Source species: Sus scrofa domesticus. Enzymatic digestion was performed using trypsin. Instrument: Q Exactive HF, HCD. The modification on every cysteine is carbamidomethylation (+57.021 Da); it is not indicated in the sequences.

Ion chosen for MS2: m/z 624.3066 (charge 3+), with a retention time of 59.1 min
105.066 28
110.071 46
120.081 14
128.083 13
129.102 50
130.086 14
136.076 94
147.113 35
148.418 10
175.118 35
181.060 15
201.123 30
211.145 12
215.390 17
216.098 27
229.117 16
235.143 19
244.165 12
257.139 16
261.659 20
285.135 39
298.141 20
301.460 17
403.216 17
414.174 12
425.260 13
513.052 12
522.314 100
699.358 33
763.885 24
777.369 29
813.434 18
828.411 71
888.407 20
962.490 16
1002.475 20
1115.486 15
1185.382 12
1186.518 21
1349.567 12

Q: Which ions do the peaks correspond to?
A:
- 110.071: immonium H
- 136.076: immonium Y
- 175.118: y1
- 216.098: b2
- 261.659: y4++
- 425.260: y3
- 522.314: y4
- 699.358: y12++
- 763.885: y13++
- 813.434: y7
- 828.411: y14++
- 1115.486: b10
- 1186.518: b11
- 1349.567: b12

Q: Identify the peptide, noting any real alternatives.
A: SQEELREDAGAYPLHR (firm, 99%)